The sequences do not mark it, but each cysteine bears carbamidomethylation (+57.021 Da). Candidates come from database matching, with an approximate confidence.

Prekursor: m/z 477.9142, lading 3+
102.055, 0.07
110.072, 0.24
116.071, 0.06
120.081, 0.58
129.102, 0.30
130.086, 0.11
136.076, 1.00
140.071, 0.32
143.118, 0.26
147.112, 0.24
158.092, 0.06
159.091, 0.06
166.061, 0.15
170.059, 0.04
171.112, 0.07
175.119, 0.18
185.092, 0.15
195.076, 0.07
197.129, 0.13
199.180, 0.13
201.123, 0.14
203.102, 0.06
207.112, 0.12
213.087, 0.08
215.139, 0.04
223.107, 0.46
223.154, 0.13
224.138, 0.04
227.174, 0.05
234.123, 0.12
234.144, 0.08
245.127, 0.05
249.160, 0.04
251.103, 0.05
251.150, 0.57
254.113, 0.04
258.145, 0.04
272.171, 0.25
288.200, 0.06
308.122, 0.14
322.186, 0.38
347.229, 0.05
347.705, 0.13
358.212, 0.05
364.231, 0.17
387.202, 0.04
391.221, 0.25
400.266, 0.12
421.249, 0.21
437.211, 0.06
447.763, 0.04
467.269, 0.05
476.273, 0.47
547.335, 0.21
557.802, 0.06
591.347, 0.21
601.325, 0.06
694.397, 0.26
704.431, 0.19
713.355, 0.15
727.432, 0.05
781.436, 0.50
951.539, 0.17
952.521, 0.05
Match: ETSYGLSFFKPR
Estimated confidence: 99%
Alternatives: none
Modifications: none
Chemical formula: C67H98N16O19
Monoisotopic mass: 1430.7194 Da
Error: +0.9 ppm
Backbone bonds with an ion: 10 of 11
Protein's organism: Homo sapiens
Stretches of unproven order: E1-T2
Labelled peaks:
m/z 102.055: a1
m/z 120.081: imm. F
m/z 136.076: imm. Y
m/z 143.118: internal GL-CO
m/z 158.092: y1-NH3
m/z 171.112: internal GL
m/z 175.119: y1
m/z 201.123: internal LS
m/z 203.102: a2
m/z 213.087: b2-H2O
m/z 223.107: internal SY-CO
m/z 251.103: internal SY
m/z 258.145: internal GLS
m/z 272.171: y2
m/z 308.122: internal SYG
m/z 347.705: y5^2
m/z 391.221: y6^2
m/z 400.266: y3
m/z 447.763: y7^2
m/z 467.269: y8-H2O^2
m/z 476.273: y8^2
m/z 547.335: y4
m/z 557.802: y9^2
m/z 601.325: y10^2
m/z 694.397: y5
m/z 781.436: y6
m/z 951.539: y8

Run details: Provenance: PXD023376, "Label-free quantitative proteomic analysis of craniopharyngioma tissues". Sampled organism(s): Homo sapiens. Frozen tumor tissue digested with trypsin; label-free nanoLC-MS/MS on Ultimate 3000 RSLC with EASY-Spray C18 50 cm column coupled to Q Exactive Plus, data-dependent top-15 HCD acquisition. Sample details: material: tumor tissue; clinical group: adamantinomatous craniopharyngioma. The proteins had been digested by trypsin. The instrument was Q Exactive Plus, and the fragmentation method was HCD.